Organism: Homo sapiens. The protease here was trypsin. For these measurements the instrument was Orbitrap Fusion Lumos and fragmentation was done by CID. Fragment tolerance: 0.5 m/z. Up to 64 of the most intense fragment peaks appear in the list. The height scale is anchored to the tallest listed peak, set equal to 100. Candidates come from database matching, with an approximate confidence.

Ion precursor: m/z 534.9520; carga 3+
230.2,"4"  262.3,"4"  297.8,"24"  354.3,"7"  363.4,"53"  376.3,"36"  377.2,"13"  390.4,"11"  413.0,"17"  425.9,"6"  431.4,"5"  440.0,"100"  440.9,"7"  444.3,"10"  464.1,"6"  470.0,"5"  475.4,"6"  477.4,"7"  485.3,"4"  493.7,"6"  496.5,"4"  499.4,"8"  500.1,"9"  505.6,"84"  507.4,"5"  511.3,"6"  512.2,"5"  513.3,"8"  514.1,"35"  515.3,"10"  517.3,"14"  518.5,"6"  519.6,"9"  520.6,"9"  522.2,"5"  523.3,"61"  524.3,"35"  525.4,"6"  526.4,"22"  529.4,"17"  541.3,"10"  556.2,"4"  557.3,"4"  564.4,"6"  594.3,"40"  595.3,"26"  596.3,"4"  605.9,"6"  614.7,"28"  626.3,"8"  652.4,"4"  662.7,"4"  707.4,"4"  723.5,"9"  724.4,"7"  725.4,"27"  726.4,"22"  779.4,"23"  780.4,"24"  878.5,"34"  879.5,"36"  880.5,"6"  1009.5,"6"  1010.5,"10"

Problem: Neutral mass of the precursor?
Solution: 1601.834 Da = 3 × (m/z − 1.00728).

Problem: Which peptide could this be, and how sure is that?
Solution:
- [TMT6plex]-SYNGGAVMAM[Oxidation]K[TMT6plex] - 0.90
- [TMT6plex]-SYNGGAVM[Oxidation]AMK[TMT6plex] - 0.05
Localization is not certain.

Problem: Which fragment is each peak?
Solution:
ion	m/z
b7(2+)	440.0
y8(2+) or b8(2+)	505.6
y2	523.3
y4(2+)	363.4
y3 or b3	594.3
y1	376.3
b7	878.5
b10(2+)	614.7
y4	725.4
y3(2+) or b3(2+)	297.8
b6	779.4
y5(2+)	413.0
y1+i	377.2
b6(2+)	390.4
y4-H2O	707.4

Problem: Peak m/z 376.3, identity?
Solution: The ion observed at m/z 376.3 is y1. It represents the last residue (K), charge 1+.

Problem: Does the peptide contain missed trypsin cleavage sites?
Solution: The peptide contains none.

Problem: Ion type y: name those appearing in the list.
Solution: y1, y2, y4 and y5.